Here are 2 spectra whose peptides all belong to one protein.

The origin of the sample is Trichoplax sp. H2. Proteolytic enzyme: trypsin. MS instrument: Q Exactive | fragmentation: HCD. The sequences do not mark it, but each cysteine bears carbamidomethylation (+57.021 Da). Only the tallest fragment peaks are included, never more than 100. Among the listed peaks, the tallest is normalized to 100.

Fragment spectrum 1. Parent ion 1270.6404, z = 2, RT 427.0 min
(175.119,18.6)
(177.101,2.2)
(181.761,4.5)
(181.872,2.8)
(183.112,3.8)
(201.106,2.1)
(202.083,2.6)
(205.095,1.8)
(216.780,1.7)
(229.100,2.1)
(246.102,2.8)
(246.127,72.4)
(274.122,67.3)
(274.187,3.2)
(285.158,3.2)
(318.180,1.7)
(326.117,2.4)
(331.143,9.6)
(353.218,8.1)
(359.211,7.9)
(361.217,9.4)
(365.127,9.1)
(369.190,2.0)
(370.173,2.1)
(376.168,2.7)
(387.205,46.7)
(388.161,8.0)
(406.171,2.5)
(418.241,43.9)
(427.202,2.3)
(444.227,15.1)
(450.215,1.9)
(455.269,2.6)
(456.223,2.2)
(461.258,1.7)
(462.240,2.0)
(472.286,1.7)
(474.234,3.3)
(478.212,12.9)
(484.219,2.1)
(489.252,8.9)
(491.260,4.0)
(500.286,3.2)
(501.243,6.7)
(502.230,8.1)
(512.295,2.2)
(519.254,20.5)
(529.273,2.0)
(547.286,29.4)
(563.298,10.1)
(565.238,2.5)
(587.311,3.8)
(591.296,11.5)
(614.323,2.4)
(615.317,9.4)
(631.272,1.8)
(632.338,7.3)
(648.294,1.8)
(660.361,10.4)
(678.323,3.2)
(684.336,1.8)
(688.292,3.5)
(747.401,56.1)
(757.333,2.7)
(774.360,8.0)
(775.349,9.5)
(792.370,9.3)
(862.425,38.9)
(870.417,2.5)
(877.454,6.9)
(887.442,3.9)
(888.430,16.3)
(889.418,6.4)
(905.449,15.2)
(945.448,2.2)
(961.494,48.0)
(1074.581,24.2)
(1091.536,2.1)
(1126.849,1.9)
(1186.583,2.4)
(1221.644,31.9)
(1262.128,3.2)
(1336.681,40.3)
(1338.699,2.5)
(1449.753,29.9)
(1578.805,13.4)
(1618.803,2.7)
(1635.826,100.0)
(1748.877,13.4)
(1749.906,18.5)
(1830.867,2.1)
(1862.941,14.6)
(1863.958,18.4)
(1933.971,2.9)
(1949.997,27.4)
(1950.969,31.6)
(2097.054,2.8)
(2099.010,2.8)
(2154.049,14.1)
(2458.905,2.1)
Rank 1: CLIGFSNIGELDFIVDSIEGSVR - very high
Identified fragments:
1635.826  y15
246.127  a2
274.122  b2
747.401  y7
961.494  y9
387.205  b3
418.241  y4
1336.681  y12
862.425  y8
1221.644  y11
1449.753  y13
547.286  y5
1949.997  y18
1074.581  y10
175.119  y1
1863.958  y17 iso1
888.430  b8-NH3
905.449  b8
444.227  b4
1862.941  y17
2154.049  y20
1578.805  y14
1748.877  y16
591.296  b5
660.361  y6
563.298  a5
775.349  b7-NH3
361.217  y3
792.370  b7
774.360  b7-H2O
359.211  a3
877.454  a8
887.442  b8-H2O
274.187  y2
678.323  b6
1262.128  parent-NH3 2+
2097.054  y19
1618.803  y15-NH3
202.083  int. SN
406.171  int. GFSN
1186.583  b11-H2O
945.448  b9-NH3
177.101  int. GF-CO
1091.536  b10
369.190  b3-H2O
529.273  y5-H2O
205.095  int. GF
318.180  int. IGF

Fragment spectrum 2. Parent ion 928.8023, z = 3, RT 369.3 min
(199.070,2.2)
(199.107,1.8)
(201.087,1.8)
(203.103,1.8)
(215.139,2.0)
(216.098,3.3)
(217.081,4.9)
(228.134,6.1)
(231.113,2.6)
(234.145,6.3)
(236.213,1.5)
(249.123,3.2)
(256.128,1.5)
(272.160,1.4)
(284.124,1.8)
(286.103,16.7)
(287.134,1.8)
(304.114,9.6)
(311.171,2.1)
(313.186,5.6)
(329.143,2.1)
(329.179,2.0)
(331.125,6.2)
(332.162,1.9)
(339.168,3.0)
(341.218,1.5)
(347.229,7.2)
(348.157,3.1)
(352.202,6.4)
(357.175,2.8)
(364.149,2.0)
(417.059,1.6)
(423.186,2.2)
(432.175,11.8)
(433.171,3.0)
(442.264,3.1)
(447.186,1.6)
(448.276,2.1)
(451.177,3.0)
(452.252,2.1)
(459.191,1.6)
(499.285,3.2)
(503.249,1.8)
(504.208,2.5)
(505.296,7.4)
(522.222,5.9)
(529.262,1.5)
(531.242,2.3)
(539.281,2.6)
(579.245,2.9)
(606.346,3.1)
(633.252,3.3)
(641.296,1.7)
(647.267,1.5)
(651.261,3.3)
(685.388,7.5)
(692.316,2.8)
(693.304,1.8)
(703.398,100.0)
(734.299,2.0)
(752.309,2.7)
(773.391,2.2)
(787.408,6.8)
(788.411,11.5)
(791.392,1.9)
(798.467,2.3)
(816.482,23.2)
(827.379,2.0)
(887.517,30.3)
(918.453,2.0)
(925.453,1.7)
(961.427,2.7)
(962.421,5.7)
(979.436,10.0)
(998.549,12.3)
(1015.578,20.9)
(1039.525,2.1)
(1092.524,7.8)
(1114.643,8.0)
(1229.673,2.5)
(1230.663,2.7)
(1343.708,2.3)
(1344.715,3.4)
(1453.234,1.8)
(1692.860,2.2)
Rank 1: SSEFAETNILFTTNDVQALPTGTLSK - very high
Identified fragments:
703.398  y7
887.517  y9
816.482  y8
1015.578  y10
286.103  b3-H2O
998.549  y10-NH3
432.175  int. TTND
979.436  b9
304.114  b3
1114.643  y11
1092.524  b10
685.388  y7-H2O
505.296  y5
347.229  y3
352.202  y7 2+
234.145  y2
331.125  int. TND
228.134  int. NI
522.222  b5
313.186  int. QAL
217.081  int. SE
1344.715  y13 iso1
216.098  int. TN
651.261  b6
633.252  b6-H2O
249.123  int. FT
499.285  y10-H2O 2+
442.264  int. TNIL
606.346  y6
348.157  int. EFA
451.177  b4
433.171  b4-H2O
357.175  int. PTGT
752.309  b7
961.427  b9-H2O
231.113  int. FT-H2O
1229.673  y12
504.208  b5-H2O
1343.708  y13
798.467  y8-H2O
423.186  a4
199.070  int. SE-H2O
329.143  int. NDV
448.276  y4
311.171  int. TNI-H2O
215.139  int. TL
329.179  int. TNI
734.299  b7-H2O
364.149  int. SEF
199.107  int. PT
201.087  int. AE
203.103  int. TT
256.128  int. PTG
341.218  int. NIL
272.160  int. GTL

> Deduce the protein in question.
Translocon-associated protein subunit alpha (TRIADDRAFT_63858, B3RVF4, Trichoplax adhaerens).

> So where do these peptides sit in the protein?
SSEFAETNILFTTNDVQALPTGTLSK (100-125), CLIGFSNIGELDFIVDSIEGSVR (126-148).

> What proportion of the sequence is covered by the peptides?
17% of the protein: 49 of 292 residues.